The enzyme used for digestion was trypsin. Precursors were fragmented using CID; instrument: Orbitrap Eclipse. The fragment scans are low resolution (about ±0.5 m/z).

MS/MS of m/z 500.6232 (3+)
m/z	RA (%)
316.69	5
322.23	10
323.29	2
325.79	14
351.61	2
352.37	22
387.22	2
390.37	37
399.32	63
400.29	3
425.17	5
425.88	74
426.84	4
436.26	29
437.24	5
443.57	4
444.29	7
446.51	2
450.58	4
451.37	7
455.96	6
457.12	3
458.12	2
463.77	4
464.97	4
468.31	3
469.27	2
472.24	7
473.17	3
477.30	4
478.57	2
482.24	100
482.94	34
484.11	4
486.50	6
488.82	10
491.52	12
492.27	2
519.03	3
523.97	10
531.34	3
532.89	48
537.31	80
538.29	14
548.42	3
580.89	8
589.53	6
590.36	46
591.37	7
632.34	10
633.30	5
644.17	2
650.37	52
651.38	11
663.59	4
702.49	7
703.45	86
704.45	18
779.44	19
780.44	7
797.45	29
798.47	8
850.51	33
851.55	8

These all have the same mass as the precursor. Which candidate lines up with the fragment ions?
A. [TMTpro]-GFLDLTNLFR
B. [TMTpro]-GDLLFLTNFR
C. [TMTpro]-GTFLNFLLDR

B; [TMTpro]-GDLLFLTNFR. Ion matches (b and y): 4 for A, 12 for B and 3 for C.

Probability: 0.99
Peak annotations: 322.23 [y2], 325.79 [y5^2], 352.37 [b4^2], 399.32 [y6^2], 425.88 [b5^2], 436.26 [y3], 437.24 [y3 iso1], 477.30 [b2], 482.24 [b6^2], 523.97 [b7-H2O^2], 532.89 [b7^2], 537.31 [y4], 538.29 [y4 iso1], 590.36 [b3], 591.37 [b3 iso1], 632.34 [y5-H2O], 633.30 [y5-H2O iso1], 650.37 [y5], 651.38 [y5 iso1], 703.45 [b4], 704.45 [b4 iso1], 779.44 [y6-H2O], 797.45 [y6], 798.47 [y6 iso1], 850.51 [b5], 851.55 [b5 iso1]